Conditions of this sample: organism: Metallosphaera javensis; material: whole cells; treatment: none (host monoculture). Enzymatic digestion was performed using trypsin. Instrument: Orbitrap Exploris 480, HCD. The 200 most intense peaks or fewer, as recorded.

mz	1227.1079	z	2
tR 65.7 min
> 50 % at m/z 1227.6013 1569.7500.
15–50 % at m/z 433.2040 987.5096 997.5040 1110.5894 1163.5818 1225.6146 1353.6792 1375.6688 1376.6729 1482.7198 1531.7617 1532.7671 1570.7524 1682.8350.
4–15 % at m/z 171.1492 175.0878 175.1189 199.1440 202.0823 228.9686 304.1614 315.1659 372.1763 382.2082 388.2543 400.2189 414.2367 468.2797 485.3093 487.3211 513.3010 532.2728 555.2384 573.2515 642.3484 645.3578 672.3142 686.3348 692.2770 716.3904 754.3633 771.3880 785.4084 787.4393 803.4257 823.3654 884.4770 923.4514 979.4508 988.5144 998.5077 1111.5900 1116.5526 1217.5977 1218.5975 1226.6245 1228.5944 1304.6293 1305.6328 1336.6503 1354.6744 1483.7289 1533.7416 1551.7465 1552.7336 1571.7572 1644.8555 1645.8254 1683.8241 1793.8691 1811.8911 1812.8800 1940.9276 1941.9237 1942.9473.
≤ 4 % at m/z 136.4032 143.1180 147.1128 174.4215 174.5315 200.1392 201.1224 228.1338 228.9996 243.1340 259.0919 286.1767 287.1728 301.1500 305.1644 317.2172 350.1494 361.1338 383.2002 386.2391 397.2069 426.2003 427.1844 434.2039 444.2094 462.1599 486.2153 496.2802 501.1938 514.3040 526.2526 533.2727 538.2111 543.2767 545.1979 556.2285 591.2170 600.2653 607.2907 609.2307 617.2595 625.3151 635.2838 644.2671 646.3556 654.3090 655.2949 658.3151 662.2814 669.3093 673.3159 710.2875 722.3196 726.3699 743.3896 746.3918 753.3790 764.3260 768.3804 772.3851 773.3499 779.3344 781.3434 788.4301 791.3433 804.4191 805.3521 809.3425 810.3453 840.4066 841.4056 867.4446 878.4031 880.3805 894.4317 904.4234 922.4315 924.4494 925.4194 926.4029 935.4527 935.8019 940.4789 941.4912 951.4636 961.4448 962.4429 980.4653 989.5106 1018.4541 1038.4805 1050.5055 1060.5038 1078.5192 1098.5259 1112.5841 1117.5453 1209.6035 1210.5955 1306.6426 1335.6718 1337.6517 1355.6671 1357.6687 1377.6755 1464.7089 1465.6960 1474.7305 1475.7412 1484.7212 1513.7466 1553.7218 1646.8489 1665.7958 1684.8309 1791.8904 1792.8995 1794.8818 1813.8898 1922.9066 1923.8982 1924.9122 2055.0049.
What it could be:
1. VVSNIEEISEQDLGH(+15.99)AALVEER, probability 0.70
Neutral mass: 2452.201 Da
What each peak is: y(1)+ at 175.1189, y(2)+ at 304.1614, y(3)+ at 433.2040, y(4)+ at 532.2728, y(5)+ at 645.3578, y(6)+ at 716.3904, y(7)+ at 787.4393, y(8)+ at 940.4789, y(9)+ at 997.5040, y(10)+ at 1110.5894, y(12)+ at 1353.6792, y(13)+ at 1482.7198, y(14)+ at 1569.7500, y(15)+ at 1682.8350, y(16)+ at 1811.8911, y(17)+ at 1940.9276, b(2)+ at 199.1440, b(3)+ at 286.1767, b(4)+ at 400.2189, b(5)+ at 513.3010, b(6)+ at 642.3484, b(7)+ at 771.3880, b(8)+ at 884.4770, b(14)+ at 1513.7466, y(8)-NH3+ at 923.4514, y(12)-H2O+ at 1335.6718, y(12)-NH3+ at 1336.6503, y(13)-H2O+ at 1464.7089, y(14)-H2O+ at 1551.7465, y(14)-NH3+ at 1552.7336, y(15)-NH3+ at 1665.7958, y(16)-H2O+ at 1793.8691, y(17)-H2O+ at 1922.9066, b(4)-H2O+ at 382.2082, b(5)-NH3+ at 496.2802, b(6)-NH3+ at 625.3151, b(7)-H2O+ at 753.3790, b(7)-NH3+ at 754.3633, b(8)-NH3+ at 867.4446, a(2)+ at 171.1492, a(5)+ at 485.3093, a(7)+ at 743.3896, internal NI-CO at 200.1392, internal IS at 201.1224, internal SN at 202.0823, internal NI at 228.1338, internal IE at 243.1340, internal EE at 259.0919, internal VSN at 301.1500, internal SNI at 315.1659, internal IEE at 372.1763, internal VSNI at 414.2367, internal SNIE at 444.2094, y(2)+ iso1 at 305.1644, y(3)+ iso1 at 434.2039, b(5)+ iso1 at 514.3040, y(4)+ iso1 at 533.2727, y(5)+ iso1 at 646.3556, b(7)+ iso1 at 772.3851, y(8)-NH3+ iso1 at 924.4494, y(9)+ iso1 at 998.5077, y(10)+ iso1 at 1111.5900, y(10)+ iso2 at 1112.5841, y(12)-NH3+ iso1 at 1337.6517, y(12)+ iso1 at 1354.6744, y(12)+ iso2 at 1355.6671, y(13)+ iso1 at 1483.7289, y(13)+ iso2 at 1484.7212, y(14)+ iso1 at 1570.7524, y(14)+ iso2 at 1571.7572, y(15)+ iso1 at 1683.8241, y(15)+ iso2 at 1684.8309, y(16)-H2O+ iso1 at 1794.8818, y(16)+ iso1 at 1812.8800, y(16)+ iso2 at 1813.8898, y(17)-H2O+ iso1 at 1923.8982, y(17)-H2O+ iso2 at 1924.9122, y(17)+ iso1 at 1941.9237